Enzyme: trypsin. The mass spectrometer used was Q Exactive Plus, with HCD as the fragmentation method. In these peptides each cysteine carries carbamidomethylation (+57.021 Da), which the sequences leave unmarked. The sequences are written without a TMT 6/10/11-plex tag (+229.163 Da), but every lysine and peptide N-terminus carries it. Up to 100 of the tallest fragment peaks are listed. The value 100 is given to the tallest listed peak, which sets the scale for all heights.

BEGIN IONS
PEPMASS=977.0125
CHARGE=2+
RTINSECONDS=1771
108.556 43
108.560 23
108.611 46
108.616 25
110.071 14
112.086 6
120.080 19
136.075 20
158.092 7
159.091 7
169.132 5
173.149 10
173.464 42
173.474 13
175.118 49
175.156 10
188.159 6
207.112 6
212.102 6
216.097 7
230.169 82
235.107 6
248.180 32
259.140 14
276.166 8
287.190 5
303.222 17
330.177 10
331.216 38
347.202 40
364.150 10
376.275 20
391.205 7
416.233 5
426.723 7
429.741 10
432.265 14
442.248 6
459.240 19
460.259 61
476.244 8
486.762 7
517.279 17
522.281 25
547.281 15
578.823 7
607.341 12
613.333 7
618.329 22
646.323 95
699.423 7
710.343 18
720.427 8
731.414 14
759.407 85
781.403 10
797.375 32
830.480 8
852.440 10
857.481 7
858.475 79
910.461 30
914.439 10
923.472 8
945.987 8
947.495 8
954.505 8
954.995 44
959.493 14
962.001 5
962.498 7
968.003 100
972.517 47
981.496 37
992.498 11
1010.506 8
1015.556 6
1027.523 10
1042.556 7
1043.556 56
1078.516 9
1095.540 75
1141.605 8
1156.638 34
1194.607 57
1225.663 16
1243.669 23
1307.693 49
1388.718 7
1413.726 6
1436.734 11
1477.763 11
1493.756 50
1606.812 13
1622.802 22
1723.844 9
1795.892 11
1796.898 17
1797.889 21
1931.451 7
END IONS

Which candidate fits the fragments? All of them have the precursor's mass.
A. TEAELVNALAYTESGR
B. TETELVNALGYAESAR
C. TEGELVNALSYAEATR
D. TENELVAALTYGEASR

It is C, TEGELVNALSYAEATR. Matched b and y ion counts: 5 for A, 5 for B, 27 for C and 5 for D.

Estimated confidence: almost certain, 99%
Ion assignments: 175.118 = y_1 | 276.166 = y_2 | 347.202 = y_3 | 476.244 = y_4 | 547.281 = y_5 | 710.343 = y_6 | 797.375 = y_7 | 910.461 = y_8 | 981.496 = y_9 | 1095.540 = y_10 | 1194.607 = y_11 | 1307.693 = y_12 | 1436.734 = y_13 | 1493.756 = y_14 | 1622.802 = y_15 | 331.216 = b_1 | 460.259 = b_2 | 517.279 = b_3 | 646.323 = b_4 | 759.407 = b_5 | 858.475 = b_6 | 972.517 = b_7 | 1043.556 = b_8 | 1156.638 = b_9 | 1243.669 = b_10 | 1477.763 = b_12 | 1606.812 = b_13 | 158.092 = y_1-NH3 | 259.140 = y_2-NH3 | 330.177 = y_3-NH3 | 1078.516 = y_10-NH3 | 442.248 = b_2-H2O | 954.505 = b_7-H2O | 1225.663 = b_10-H2O | 1388.718 = b_11-H2O | 303.222 = a_1 | 432.265 = a_2 | 618.329 = a_4 | 731.414 = a_5 | 830.480 = a_6 | 1015.556 = a_8 | 968.003 = prec-H2O^2+ | 207.112 = internal YA-CO | 235.107 = internal YA | 364.150 = internal YAE | 112.086 = R-NH3 immonium | 136.075 = Y immonium | 230.169 = cleaved tag